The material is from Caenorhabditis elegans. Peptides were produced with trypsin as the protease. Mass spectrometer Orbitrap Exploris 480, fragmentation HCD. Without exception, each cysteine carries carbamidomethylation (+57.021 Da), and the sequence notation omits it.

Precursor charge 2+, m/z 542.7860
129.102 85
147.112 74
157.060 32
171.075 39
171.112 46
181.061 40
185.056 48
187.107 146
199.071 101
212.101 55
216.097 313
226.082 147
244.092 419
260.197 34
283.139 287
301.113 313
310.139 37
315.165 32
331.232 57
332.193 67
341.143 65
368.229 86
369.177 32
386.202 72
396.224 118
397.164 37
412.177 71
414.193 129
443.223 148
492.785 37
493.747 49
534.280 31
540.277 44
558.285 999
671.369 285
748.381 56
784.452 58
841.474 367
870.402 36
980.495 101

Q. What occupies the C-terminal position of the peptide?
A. The residue is lysine (K).

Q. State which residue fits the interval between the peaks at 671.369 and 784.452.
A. The two peaks differ by 113.083; this matches leucine or isoleucine (L/I), residue mass 113.084.

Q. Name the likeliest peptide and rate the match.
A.
1. NEGLIPENAK, 99%

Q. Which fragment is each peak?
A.
  147.112 y1
  332.193 y3
  558.285 y5
  671.369 y6
  784.452 y7
  841.474 y8
  244.092 b2
  301.113 b3
  414.193 b4
  129.102 y1-H2O
  315.165 y3-NH3
  443.223 y4-H2O
  540.277 y5-H2O
  226.082 b2-H2O
  216.097 a2
  386.202 a4
  171.112 internal-GL
  341.143 internal-PEN

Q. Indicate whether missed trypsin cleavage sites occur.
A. The peptide contains none.